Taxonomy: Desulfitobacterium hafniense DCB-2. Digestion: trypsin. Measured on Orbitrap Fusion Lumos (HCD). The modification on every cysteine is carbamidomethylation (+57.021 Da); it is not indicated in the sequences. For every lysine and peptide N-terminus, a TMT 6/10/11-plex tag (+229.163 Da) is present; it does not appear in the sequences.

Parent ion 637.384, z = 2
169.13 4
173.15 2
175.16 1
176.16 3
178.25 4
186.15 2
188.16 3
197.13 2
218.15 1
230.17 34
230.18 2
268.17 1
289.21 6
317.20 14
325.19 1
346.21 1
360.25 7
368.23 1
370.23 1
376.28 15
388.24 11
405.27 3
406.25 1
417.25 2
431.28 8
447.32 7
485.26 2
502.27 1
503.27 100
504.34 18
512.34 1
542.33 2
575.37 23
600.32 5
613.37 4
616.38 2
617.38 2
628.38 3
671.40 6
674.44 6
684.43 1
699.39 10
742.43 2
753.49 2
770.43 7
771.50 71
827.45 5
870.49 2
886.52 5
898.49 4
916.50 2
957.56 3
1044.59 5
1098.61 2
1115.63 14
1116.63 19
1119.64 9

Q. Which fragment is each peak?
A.
b3: 503.27
y6: 771.50
tag ion: 230.17
y4: 575.37
y3: 504.34
y1: 376.28
b1: 317.20
b2: 388.24
b5: 699.39
a2: 360.25
y2: 447.32
b6: 770.43
a5: 671.40
a1: 289.21
y5: 674.44
b4: 600.32
y7: 886.52
b7: 827.45
internal PV-CO: 169.13
b8: 898.49
y8: 957.56
p-H2O^2+: 628.38
internal PV: 197.13
b3-H2O: 485.26
a6: 742.43
a8: 870.49
b2-H2O: 370.23
internal PVA: 268.17
internal PVAG: 325.19

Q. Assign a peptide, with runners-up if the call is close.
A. {"SADPVAGAK": "99%"}

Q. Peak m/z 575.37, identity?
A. At m/z 575.37 the ion is y4, which denotes the last 4 residues (AGAK), charge 1+.